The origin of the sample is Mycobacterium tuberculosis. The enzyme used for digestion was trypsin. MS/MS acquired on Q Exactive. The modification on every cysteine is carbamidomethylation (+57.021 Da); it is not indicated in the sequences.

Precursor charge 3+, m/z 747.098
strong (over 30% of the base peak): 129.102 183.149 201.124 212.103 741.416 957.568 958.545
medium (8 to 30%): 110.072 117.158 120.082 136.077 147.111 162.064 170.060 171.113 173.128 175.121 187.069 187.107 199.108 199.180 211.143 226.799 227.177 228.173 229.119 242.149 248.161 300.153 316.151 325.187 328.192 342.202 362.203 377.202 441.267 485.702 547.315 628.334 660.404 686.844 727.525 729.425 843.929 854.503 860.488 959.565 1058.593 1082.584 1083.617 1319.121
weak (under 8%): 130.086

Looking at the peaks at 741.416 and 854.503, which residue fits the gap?
The step is 113.087; leucine or isoleucine (L/I) has residue mass 113.084 and matches it.

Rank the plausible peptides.
GEVKDVLLLDVTPLSLGIETK (confident, 99%)

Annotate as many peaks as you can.
129.102 [y_1-H2O] | 130.086 [y_1-NH3] | 147.111 [y_1] | 187.069 [b_2] | 199.108 [b_4-NH3(2+)] | 248.161 [y_2] | 316.151 [internal DVT] | 342.202 [internal LLD] | 362.203 [b_7-H2O(2+)] | 377.202 [y_3] | 547.315 [y_5] | 628.334 [b_6] | 660.404 [y_6] | 729.425 [y_7-H2O] | 741.416 [b_7] | 854.503 [b_8] | 957.568 [y_9] | 1058.593 [y_10]

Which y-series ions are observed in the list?
y1, y2, y3, y5, y6, y9 and y10.

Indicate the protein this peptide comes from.
Chaperone protein DnaK (dnaK, P9WMJ9), residues 358 to 378.

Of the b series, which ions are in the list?
b2, b6, b7 and b8.

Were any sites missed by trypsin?
The sequence shows 1: after K4.